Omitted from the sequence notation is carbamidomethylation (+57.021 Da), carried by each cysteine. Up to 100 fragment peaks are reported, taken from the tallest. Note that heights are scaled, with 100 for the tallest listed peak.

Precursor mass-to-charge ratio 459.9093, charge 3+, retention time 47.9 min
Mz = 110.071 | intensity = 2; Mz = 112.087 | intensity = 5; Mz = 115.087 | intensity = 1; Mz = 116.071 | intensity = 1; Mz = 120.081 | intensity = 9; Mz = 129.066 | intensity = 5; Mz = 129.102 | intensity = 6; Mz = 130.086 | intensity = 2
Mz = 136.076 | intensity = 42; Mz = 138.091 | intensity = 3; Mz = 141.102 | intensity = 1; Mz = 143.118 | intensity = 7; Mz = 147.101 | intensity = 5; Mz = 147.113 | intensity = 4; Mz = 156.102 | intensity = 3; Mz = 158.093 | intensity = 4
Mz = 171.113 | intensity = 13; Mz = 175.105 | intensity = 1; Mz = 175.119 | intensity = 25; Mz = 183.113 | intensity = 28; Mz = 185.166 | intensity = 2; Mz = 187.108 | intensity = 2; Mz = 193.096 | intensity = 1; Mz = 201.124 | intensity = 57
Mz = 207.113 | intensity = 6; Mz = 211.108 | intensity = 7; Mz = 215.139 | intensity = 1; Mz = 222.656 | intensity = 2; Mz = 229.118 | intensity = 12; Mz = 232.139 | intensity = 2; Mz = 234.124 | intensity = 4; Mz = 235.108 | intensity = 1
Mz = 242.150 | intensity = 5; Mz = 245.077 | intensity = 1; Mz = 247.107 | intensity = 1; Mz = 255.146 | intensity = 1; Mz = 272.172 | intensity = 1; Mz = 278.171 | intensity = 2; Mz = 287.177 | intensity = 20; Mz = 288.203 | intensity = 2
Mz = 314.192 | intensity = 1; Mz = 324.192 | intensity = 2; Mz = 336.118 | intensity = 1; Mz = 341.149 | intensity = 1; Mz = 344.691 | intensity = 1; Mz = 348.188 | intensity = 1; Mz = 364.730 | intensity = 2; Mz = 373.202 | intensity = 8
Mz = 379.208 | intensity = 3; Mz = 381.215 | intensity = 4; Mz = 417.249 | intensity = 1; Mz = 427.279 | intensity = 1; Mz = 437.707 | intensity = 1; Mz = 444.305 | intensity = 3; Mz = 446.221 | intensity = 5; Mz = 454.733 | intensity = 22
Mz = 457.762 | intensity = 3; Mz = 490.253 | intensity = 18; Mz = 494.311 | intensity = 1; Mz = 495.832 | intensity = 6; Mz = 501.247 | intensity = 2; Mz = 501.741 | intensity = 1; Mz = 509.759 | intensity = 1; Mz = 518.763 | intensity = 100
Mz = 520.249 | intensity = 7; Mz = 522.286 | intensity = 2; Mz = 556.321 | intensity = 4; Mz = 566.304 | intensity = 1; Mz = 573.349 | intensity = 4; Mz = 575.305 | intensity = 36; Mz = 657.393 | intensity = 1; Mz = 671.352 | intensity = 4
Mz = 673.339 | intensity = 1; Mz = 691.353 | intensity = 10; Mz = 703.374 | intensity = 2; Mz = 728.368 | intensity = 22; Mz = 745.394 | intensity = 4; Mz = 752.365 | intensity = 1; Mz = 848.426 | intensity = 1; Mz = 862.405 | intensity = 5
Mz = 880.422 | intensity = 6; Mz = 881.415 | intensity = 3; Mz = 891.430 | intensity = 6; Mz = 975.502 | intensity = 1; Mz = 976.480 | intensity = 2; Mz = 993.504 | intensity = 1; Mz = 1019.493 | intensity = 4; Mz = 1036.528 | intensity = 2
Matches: {"EVIGAYGDELRR": "99%"}
PTMs: none
Formula: C59H96N18O20
Share of listed intensity explained: 76%
Bonds covered: 9 of 11
Measured neutral mass: 1376.706 Da
Order not shown by the fragments: E1-V2, L10-R11
Peak annotations:
mz,ion
175.119,y1 +R
444.305,y3 +LR
222.656,y3++
573.349,y4 +E
287.177,y4++
344.691,y5++ +D
745.394,y6 +G
373.202,y6++
454.733,y7++ +Y
490.253,y8++ +A
1036.528,y9 +G
518.763,y9++
575.305,y10++ +I
229.118,b2 +EV
158.093,y1-NH3
314.192,y2-NH3
427.279,y3-NH3
556.321,y4-NH3
278.171,y4-H2O++
671.352,y5-NH3
728.368,y6-NH3
891.430,y7-NH3
446.221,y7-NH3++
1019.493,y9-NH3
509.759,y9-H2O++
566.304,y10-H2O++
211.108,b2-H2O
324.192,b3-H2O
381.215,b4-H2O
201.124,a2
129.066,int. GA
143.118,int. IG-CO
171.113,int. IG
207.113,int. AY-CO
235.108,int. AY
242.150,int. IGA
245.077,int. DE
336.118,int. YGD
112.087,immonium R-NH3
136.076,immonium Y

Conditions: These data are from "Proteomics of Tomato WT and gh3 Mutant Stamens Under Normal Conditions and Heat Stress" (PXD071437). Sample organism: Solanum lycopersicum. Recorded for this sample: strain: Micro-Tom; material: stamens from 10 mm floral buds. The protease used was trypsin. These spectra were measured on Q Exactive.